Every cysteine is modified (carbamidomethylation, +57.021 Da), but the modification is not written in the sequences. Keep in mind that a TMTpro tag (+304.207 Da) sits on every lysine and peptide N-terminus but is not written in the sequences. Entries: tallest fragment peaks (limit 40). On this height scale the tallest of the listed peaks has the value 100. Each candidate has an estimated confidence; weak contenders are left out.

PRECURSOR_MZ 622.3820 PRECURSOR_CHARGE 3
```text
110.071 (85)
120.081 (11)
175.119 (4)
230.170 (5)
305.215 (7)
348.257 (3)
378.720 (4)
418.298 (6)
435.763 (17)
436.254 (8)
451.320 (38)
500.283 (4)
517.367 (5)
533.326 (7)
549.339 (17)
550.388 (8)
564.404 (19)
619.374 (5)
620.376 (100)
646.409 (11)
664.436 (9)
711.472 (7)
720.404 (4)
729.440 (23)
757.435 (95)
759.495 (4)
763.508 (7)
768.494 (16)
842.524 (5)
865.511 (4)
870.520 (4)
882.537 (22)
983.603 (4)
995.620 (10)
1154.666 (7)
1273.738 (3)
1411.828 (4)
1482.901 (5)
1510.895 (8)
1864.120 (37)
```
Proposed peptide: MLAHLINGFIK
Chance of being right: 99%
Molecular formula: C75[13C]14H147N17[15N]4O19S
Mass error: -0.7 ppm
Share of listed intensity explained: 78%
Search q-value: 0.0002
Precursor neutral mass: 1864.124 Da
Stretches of unproven order: none
Peaks accounted for: b3 at 620.38; b4 at 757.44; imm(H) at 110.07; y1 at 451.32; a4 at 729.44; y5 at 882.54; y2 at 564.40; b2 at 549.34; b5²⁺ at 435.76; y4 at 768.49; imm(F) at 120.08; y6 at 995.62; b1 at 436.25; cleaved tag at 305.22; b8 at 1154.67; y3 at 711.47; a5 at 842.52; b6 at 983.60; y5-NH3 at 865.51; b5 at 870.52

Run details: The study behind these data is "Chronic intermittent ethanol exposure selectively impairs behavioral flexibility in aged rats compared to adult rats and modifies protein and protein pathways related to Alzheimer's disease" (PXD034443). Organism of origin: Rattus norvegicus. Recorded for this sample: material: hippocampus; time: aged (70 weeks old at start); tmt mix: ethanol gavage and water gavage rats; fraction: 12. For digestion, trypsin was used. Acquisition instrument: Q Exactive HF.